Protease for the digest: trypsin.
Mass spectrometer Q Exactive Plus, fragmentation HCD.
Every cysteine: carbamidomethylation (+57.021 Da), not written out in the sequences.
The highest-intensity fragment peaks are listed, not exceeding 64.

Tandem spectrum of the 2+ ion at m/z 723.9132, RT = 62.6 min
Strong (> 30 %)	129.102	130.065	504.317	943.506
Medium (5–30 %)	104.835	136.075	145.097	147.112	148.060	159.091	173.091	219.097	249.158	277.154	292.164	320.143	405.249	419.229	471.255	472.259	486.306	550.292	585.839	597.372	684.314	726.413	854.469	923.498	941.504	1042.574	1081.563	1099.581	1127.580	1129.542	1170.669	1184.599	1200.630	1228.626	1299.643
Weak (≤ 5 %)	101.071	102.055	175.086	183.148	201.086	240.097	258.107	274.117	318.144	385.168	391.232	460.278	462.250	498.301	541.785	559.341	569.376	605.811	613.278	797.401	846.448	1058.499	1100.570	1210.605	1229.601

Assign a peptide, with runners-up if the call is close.
IYKVPATDVEALK
Conf.: 0.99

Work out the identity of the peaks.
E immonium (102.055); y(1)-18 (129.102); Y immonium (136.075); y(1) (147.112); a(2) (249.158); b(2) (277.154); int. PATD (385.168); int. YKV (391.232); b(3) (405.249); y(4) (460.278); y(9)^2+ (472.259); b(4)-18 (486.306); b(4) (504.317); y(5) (559.341); y(11)^2+ (585.839); int. PATDVE (613.278); y(8) (846.448); y(9) (943.506); y(10) (1042.574); y(11) (1170.669)
Probably mixed in: VREIVEQSWTAE/2 at m/z 723.87, with y(1) (148.060); y(2) (219.097); y(3) (320.143); b(4) (498.301); b(5) (597.372); b(6) (726.413); b(7) (854.469); b(8) (941.504); b(9) (1127.580); b(10) (1228.626)